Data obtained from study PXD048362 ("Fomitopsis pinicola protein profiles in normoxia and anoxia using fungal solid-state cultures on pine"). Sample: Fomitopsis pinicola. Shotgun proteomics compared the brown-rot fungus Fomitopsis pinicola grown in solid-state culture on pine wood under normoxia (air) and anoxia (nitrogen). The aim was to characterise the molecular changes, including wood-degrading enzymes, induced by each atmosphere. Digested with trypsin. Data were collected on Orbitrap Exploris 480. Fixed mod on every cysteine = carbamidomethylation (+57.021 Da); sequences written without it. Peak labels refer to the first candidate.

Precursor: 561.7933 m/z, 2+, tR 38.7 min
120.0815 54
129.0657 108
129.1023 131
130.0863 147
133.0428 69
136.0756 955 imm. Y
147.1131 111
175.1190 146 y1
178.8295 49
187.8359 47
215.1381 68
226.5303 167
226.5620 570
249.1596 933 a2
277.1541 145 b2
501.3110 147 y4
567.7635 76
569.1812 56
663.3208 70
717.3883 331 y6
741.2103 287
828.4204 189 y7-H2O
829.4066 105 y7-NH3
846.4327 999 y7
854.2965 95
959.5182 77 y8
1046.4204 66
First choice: YIESELNVR 99%
Modified residues: none | Chemical formula: C49H79N13O17 | Calculated mass: 1121.5717 Da | Precursor mass error: +0.3 ppm | Explained intensity: 65% | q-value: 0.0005 | Measured neutral mass: 1121.572 Da | Order not fixed by the main ion series: S4-E5, L6-V8